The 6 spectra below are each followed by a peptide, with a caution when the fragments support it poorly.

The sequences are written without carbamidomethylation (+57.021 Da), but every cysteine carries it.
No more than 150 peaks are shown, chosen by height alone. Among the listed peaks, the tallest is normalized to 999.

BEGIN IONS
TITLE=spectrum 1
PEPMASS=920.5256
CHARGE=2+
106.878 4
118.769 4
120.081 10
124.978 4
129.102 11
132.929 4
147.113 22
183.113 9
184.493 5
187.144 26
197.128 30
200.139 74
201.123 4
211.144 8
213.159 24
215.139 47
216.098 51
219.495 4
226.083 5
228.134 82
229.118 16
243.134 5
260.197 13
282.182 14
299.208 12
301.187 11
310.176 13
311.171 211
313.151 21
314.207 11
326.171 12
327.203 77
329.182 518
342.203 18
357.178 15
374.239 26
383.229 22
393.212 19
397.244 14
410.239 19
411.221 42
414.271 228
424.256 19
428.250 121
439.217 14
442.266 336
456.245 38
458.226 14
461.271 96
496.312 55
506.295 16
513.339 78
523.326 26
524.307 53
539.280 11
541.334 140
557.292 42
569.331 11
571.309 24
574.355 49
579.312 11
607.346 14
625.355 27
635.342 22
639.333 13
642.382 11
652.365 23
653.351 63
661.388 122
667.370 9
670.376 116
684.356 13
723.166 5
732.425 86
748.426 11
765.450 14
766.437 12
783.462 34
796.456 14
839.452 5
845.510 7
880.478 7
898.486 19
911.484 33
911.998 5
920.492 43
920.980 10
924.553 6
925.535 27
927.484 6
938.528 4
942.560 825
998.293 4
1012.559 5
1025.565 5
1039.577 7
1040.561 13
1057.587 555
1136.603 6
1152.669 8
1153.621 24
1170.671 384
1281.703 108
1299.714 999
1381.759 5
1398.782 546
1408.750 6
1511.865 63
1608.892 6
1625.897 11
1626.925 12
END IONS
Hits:
  LTNLVEIDPLASLSNLK, 0.75
Annotated peaks: 147.11 is y1 | 260.20 is y2 | 374.24 is y3 | 461.27 is y4 | 574.36 is y5 | 661.39 is y6 | 732.43 is y7 | 845.51 is y8 | 942.56 is y9 | 1057.59 is y10 | 1170.67 is y11 | 1299.71 is y12 | 1398.78 is y13 | 1511.87 is y14 | 1625.90 is y15 | 215.14 is b2 | 329.18 is b3 | 442.27 is b4 | 541.33 is b5 | 670.38 is b6 | 783.46 is b7 | 898.49 is b8 | 129.10 is y1-H2O | 924.55 is y9-H2O | 925.54 is y9-NH3 | 1039.58 is y10-H2O | 1040.56 is y10-NH3 | 1152.67 is y11-H2O | 1281.70 is y12-H2O | 1381.76 is y13-NH3 | 1608.89 is y15-NH3 | 197.13 is b2-H2O | 311.17 is b3-H2O | 424.26 is b4-H2O | 523.33 is b5-H2O | 524.31 is b5-NH3 | 652.37 is b6-H2O | 653.35 is b6-NH3 | 765.45 is b7-H2O | 766.44 is b7-NH3 | 880.48 is b8-H2O | 187.14 is a2 | 301.19 is a3 | 414.27 is a4 | 513.34 is a5 | 642.38 is a6 | 183.11 is internal SL-H2O | 200.14 is internal NL-CO | 201.12 is internal SL | 211.14 is internal PL | 213.16 is internal LV | 216.10 is internal TN | 228.13 is internal NL | 229.12 is internal VE | 243.13 is internal EI | 282.18 is internal PLA | 326.17 is internal IDP | 327.20 is internal NLV | 342.20 is internal LVE | 428.25 is internal TNLV | 456.25 is internal NLVE | 569.33 is internal PLASLS

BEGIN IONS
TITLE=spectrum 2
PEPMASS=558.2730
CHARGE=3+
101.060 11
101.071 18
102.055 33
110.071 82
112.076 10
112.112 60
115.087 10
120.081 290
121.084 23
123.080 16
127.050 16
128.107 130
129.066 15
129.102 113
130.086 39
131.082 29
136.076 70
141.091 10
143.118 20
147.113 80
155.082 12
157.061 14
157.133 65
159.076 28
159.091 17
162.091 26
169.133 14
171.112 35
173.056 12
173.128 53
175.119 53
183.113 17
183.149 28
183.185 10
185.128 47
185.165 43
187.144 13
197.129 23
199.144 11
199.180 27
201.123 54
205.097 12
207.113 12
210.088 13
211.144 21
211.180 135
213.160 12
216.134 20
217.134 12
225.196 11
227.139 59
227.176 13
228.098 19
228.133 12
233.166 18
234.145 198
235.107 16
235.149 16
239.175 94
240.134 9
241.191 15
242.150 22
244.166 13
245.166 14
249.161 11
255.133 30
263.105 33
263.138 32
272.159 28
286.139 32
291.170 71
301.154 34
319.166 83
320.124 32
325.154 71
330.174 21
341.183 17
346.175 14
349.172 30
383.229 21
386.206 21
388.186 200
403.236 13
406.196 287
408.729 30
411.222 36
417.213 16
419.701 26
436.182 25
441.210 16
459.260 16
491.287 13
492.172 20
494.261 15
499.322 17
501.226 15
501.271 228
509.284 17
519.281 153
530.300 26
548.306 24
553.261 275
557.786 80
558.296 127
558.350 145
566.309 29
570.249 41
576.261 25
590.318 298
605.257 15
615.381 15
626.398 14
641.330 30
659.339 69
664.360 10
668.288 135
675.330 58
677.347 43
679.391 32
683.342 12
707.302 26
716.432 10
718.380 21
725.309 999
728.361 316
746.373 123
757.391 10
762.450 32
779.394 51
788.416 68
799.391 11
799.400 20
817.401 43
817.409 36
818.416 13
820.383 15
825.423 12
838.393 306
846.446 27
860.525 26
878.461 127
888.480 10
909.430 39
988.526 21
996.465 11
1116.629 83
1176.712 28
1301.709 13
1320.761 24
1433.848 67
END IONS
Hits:
  (ac)-LYSIASSALGDFGDSK, 0.85
Bond coverage: 13 of 15
Annotated peaks: 147.11 is y1 | 234.15 is y2 | 349.17 is y3 | 553.26 is y5 | 668.29 is y6 | 725.31 is y7 | 838.39 is y8 | 419.70 is y8²⁺ | 909.43 is y9 | 996.47 is y10 | 319.17 is b2 | 406.20 is b3 | 519.28 is b4 | 590.32 is b5 | 677.35 is b6 | 129.10 is y1-H2O | 130.09 is y1-NH3 | 216.13 is y2-H2O | 707.30 is y7-H2O | 820.38 is y8-H2O | 301.15 is b2-H2O | 388.19 is b3-H2O | 501.27 is b4-H2O | 659.34 is b6-H2O | 746.37 is b7-H2O | 817.41 is b8-H2O | 128.11 is a1 | 291.17 is a2 | 491.29 is a4 | 131.08 is internal AS-CO | 143.12 is internal LG-CO | 157.13 is internal IA-CO | 159.08 is internal AS | 171.11 is internal LG | 173.06 is internal GD | 173.13 is internal SI-CO | 183.11 is internal SI-H2O | 185.13 is internal IA | 201.12 is internal SI | 205.10 is internal FG | 235.11 is internal DF-CO | 242.15 is internal ALG | 263.11 is internal DF | 272.16 is internal SIA | 286.14 is internal LGD | 320.12 is internal GDF | 120.08 is immonium F | 136.08 is immonium Y | 121.08 is immonium F iso1 | 235.15 is y2 iso1 | 818.42 is b8-H2O iso1

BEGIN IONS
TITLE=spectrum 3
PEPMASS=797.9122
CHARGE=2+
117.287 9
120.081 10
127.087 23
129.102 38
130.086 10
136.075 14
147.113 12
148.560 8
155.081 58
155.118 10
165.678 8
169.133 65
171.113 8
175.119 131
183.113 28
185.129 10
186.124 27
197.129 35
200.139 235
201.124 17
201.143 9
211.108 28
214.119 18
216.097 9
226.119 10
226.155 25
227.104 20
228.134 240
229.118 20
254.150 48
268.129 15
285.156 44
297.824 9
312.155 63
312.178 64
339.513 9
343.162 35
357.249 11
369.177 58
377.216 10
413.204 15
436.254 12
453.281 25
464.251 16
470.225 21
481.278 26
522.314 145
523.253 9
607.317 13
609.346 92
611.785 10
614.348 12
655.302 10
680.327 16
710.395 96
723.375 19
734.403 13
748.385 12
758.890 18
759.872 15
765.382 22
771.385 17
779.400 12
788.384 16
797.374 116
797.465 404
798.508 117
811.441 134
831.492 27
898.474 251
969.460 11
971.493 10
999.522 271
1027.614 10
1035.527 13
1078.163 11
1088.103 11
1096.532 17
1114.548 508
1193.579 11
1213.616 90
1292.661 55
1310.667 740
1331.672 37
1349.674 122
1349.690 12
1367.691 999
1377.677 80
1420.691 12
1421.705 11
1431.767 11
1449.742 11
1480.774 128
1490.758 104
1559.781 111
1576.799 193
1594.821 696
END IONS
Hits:
  NLGPVDTSTTSPIHR, 0.99
Bond coverage: 13 of 14 | Cleavage: one end was not made by the enzyme
Annotated peaks: 175.12 is y1 | 312.18 is y2 | 522.31 is y4 | 609.35 is y5 | 710.40 is y6 | 811.44 is y7 | 898.47 is y8 | 999.52 is y9 | 1114.55 is y10 | 1213.62 is y11 | 607.32 is y11²⁺ | 1310.67 is y12 | 1367.69 is y13 | 1480.77 is y14 | 228.13 is b2 | 285.16 is b3 | 481.28 is b5 | 1096.53 is y10-H2O | 1292.66 is y12-H2O | 1349.67 is y13-H2O | 211.11 is b2-NH3 | 268.13 is b3-NH3 | 464.25 is b5-NH3 | 680.33 is b7-NH3 | 969.46 is b10-NH3 | 200.14 is a2 | 453.28 is a5 | 1594.82 is precursor | 127.09 is internal GP-CO | 155.08 is internal GP | 169.13 is internal PV-CO | 171.11 is internal LG | 197.13 is internal PV | 254.15 is internal GPV | 312.16 is internal PVD | 369.18 is internal GPVD | 413.20 is internal PVDT | 201.14 is a2 iso1

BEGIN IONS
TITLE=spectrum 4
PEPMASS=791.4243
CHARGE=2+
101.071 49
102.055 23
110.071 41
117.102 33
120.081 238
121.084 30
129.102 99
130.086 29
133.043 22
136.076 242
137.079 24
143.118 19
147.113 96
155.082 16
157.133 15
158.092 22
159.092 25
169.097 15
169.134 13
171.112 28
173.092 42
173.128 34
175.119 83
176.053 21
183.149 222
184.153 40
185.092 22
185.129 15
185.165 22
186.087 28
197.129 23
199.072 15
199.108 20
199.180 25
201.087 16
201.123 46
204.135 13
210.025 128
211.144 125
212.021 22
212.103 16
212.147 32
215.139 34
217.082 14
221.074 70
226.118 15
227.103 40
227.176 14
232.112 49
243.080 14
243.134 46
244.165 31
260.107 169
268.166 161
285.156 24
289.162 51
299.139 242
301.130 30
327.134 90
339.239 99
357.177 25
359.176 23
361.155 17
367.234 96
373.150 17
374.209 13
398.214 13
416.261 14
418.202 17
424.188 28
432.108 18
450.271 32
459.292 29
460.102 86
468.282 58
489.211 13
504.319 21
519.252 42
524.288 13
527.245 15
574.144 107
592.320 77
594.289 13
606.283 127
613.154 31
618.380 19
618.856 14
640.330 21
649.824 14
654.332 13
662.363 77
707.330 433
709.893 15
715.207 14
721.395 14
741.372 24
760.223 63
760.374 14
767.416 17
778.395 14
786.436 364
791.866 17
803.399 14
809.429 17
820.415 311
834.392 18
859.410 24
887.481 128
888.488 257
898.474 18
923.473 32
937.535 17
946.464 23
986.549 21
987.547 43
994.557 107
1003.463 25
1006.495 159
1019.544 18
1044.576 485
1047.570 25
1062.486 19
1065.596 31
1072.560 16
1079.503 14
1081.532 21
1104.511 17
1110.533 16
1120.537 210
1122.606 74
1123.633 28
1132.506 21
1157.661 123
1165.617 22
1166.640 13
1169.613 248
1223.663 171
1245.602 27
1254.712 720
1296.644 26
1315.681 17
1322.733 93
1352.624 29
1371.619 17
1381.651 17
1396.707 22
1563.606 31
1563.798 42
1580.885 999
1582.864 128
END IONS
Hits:
  VCVTGAGGYVATSLVK, 0.70
Annotated peaks: 147.11 is y1 | 618.38 is y6 | 937.54 is y9 | 994.56 is y10 | 1065.60 is y11 | 1122.61 is y12 | 1223.66 is y13 | 1322.73 is y14 | 260.11 is b2 | 359.18 is b3 | 129.10 is y1-H2O | 130.09 is y1-NH3 | 232.11 is a2 | 133.04 is immonium C(cam) | 136.08 is immonium Y | 137.08 is immonium Y iso1

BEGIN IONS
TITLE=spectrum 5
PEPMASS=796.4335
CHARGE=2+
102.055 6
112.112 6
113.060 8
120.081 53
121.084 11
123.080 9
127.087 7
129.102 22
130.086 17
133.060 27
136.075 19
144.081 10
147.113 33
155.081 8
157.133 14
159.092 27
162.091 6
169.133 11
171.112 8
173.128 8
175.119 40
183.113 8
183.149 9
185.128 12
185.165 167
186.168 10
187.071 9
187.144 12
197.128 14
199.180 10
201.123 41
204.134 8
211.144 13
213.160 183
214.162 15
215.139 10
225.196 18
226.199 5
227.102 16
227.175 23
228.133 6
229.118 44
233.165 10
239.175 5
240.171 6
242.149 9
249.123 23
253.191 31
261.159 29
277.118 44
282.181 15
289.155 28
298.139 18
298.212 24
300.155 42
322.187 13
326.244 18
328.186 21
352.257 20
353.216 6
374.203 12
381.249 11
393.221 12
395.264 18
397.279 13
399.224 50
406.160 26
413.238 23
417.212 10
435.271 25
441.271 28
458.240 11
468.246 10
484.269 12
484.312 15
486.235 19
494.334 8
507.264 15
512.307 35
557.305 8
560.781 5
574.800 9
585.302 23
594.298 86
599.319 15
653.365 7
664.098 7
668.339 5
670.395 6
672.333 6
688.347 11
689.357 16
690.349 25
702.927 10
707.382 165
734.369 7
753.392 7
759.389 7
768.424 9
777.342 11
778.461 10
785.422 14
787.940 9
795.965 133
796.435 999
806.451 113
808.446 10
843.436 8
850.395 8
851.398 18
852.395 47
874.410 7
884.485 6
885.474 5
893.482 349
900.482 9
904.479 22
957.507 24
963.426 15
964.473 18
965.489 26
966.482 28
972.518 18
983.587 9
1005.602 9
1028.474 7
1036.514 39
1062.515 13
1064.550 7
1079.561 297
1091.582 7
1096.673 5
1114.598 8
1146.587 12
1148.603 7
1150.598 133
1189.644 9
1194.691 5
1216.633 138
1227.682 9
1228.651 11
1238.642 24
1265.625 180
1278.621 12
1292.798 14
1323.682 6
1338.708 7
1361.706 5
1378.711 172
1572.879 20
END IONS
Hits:
  LVLDAWSVLSNAFR selected as M+1, 0.99
Bond coverage: 12 of 13
Annotated peaks: 175.12 is y1 | 322.19 is y2 | 393.22 is y3 | 507.26 is y4 | 594.30 is y5 | 707.38 is y6 | 806.45 is y7 | 893.48 is y8 | 1079.56 is y9 | 1150.60 is y10 | 1265.63 is y11 | 1378.71 is y12 | 213.16 is b2 | 326.24 is b3 | 441.27 is b4 | 512.31 is b5 | 785.42 is b7 | 884.49 is b8 | 690.35 is y6-NH3 | 185.17 is a2 | 484.31 is a5 | 173.13 is internal LS-CO | 183.11 is internal LS-H2O | 187.07 is internal DA | 201.12 is internal LS | 229.12 is internal LD | 300.16 is internal LDA | 328.19 is internal VLD | 399.22 is internal VLDA | 486.24 is internal LDAW | 120.08 is immonium F | 159.09 is immonium W | 121.08 is immonium F iso1 | 186.17 is a2 iso1 | 214.16 is b2 iso1

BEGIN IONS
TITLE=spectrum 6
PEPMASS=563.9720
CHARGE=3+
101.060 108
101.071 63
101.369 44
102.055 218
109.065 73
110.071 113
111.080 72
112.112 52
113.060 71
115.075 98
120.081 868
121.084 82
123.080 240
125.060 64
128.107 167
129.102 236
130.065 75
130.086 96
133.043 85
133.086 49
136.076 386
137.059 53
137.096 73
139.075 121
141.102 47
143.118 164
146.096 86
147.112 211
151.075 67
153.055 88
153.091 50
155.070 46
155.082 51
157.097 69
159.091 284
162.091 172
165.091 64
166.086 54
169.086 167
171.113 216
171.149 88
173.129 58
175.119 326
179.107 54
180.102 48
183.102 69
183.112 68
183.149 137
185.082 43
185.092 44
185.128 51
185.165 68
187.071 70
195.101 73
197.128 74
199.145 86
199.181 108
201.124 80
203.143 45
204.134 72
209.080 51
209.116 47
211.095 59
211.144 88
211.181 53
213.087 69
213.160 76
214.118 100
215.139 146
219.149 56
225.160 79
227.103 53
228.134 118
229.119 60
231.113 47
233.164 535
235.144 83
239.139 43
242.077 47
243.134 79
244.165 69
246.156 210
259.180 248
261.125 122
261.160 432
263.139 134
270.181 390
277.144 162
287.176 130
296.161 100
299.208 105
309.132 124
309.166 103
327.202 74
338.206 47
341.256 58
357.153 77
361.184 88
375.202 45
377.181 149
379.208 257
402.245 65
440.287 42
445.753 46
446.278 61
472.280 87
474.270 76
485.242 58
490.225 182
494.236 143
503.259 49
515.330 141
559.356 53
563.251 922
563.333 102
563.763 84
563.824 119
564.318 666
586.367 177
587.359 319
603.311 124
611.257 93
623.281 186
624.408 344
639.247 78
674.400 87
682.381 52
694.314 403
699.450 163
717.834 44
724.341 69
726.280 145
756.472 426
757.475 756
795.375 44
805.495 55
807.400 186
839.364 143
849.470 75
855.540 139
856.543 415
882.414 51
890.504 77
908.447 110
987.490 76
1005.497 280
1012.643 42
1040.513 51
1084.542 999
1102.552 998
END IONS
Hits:
  IFVGGLPPTLAEDGFR selected as M+1, 0.99
Bond coverage: 11 of 15
Annotated peaks: 175.12 is y1 | 379.21 is y3 | 494.24 is y4 | 623.28 is y5 | 694.31 is y6 | 807.40 is y7 | 908.45 is y8 | 1005.50 is y9 | 503.26 is y9²⁺ | 1102.55 is y10 | 261.16 is b2 | 474.27 is b5 | 587.36 is b6 | 987.49 is y9-H2O | 1084.54 is y10-H2O | 233.16 is a2 | 446.28 is a5 | 559.36 is a6 | 214.12 is internal VGG | 228.13 is internal GGL | 296.16 is internal PPT | 327.20 is internal VGGL | 361.18 is internal FVGG | 102.06 is immonium E | 120.08 is immonium F | 121.08 is immonium F iso1

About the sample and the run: Taxon: Nicotiana benthamiana. Enzymatic digestion was performed using trypsin. Charge deconvolution was applied to those fragments whose charge was readable.